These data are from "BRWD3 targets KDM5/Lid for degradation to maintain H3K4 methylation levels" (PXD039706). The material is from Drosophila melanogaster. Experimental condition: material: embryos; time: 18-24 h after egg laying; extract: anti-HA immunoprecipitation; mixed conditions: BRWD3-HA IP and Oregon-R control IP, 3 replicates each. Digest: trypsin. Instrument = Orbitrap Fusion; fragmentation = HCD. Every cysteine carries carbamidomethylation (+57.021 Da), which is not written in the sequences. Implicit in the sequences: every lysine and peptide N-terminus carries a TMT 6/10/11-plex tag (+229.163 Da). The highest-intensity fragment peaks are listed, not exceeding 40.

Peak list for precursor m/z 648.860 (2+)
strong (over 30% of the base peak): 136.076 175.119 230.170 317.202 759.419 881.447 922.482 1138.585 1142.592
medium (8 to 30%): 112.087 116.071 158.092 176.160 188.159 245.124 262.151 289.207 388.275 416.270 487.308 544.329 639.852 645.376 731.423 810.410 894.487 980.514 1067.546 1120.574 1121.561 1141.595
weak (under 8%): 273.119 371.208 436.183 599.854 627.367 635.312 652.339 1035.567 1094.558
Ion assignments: 175.119: y1 +R, 262.151: y2 +S, 652.339: y5 +NYI, 810.410: y7 +GT, 881.447: y8 +A, 980.514: y9 +V, 317.202: b1 +S, 416.270: b2 +V, 487.308: b3 +A, 544.329: b4 +G, 645.376: b5 +T, 759.419: b6 +N, 922.482: b7 +Y, 1035.567: b8 +I, 158.092: y1-NH3, 245.124: y2-NH3, 635.312: y5-NH3, 627.367: b5-H2O, 289.207: a1, 388.275: a2, 731.423: a6, 894.487: a7, 639.852: parent-H2O 2+, 273.119: internal GTN, 436.183: internal GTNY, 112.087: imm. R-NH3, 136.076: imm. Y, 230.170: tag ion
Sequences that fit:
1. SVAGTNYISR [near certain, 99%]
Calculated mass: 1295.7037 Da
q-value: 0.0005
Source protein: Ciz1 zinc finger protein, isoform A (Ciz1, Q9VT61)
Residues: 191-200
Measured neutral mass: 1295.705 Da
Order not fixed by the main ion series: none